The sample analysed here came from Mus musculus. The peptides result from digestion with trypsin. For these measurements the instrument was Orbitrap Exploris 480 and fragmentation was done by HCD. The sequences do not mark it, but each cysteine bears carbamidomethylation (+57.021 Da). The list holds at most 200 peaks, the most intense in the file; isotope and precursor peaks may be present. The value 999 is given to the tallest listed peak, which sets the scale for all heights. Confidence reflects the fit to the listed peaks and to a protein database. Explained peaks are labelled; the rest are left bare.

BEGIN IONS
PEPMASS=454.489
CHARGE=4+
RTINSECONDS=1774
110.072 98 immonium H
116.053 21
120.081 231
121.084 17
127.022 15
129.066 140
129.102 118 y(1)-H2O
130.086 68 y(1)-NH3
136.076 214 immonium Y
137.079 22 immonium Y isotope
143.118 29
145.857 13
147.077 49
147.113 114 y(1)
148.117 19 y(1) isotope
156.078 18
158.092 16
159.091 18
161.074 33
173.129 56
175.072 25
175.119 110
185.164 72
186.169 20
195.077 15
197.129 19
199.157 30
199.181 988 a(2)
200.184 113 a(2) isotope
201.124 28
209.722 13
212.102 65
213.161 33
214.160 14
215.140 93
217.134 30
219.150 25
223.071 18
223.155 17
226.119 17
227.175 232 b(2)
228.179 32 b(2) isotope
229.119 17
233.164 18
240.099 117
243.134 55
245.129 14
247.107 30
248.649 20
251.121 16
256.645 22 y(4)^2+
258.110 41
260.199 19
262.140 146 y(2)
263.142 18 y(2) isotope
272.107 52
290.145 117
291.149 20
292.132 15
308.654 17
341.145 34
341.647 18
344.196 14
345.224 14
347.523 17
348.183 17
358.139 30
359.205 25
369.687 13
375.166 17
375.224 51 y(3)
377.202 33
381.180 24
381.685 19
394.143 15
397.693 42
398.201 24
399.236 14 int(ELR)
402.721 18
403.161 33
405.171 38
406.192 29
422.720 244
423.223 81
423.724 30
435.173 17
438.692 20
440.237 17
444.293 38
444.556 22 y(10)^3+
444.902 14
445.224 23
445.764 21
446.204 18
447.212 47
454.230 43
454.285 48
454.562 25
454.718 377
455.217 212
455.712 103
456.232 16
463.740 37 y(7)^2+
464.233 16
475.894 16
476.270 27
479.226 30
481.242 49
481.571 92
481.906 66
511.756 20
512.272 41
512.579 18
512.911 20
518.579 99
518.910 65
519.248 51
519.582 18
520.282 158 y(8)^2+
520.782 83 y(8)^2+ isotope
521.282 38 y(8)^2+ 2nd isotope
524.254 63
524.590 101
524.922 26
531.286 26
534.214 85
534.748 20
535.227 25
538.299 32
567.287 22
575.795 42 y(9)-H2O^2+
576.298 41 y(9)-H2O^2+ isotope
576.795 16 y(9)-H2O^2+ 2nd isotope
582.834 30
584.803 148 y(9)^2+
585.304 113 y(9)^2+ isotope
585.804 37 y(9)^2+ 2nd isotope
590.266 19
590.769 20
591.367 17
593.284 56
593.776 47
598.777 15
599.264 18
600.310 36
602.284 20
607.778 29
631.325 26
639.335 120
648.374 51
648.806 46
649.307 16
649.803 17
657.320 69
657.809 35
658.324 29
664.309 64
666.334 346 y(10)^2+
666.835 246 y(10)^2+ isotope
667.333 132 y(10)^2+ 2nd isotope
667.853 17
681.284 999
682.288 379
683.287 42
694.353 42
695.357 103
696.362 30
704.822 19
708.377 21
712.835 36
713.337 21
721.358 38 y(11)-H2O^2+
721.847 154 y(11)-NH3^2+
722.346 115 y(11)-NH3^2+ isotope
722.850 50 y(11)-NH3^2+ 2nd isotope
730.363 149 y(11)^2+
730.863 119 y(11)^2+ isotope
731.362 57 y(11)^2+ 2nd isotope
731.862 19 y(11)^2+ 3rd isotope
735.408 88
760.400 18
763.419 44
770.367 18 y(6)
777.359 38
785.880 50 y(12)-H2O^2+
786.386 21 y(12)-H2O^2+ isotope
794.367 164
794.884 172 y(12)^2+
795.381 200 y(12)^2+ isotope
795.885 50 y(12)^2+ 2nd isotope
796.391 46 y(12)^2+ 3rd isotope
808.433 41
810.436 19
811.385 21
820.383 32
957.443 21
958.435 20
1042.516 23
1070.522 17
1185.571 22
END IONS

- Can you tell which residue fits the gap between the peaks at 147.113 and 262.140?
  A difference of 115.027 is observed; it matches aspartate (D), residue mass 115.027.

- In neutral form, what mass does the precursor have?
  1813.927 Da, i.e. (m/z − 1.00728) × 4.

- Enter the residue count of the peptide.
  The peptide has 14 residues.

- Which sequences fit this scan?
  - LIEQYELREEHIDK (99%)
Probable second peptide in the scan: IIFEDDR, charge 2, m/z 454.23; its peaks: 175.119 y(1), 290.145 y(2), 405.171 y(3), 534.214 y(4), 681.284 y(5), 794.367 y(6)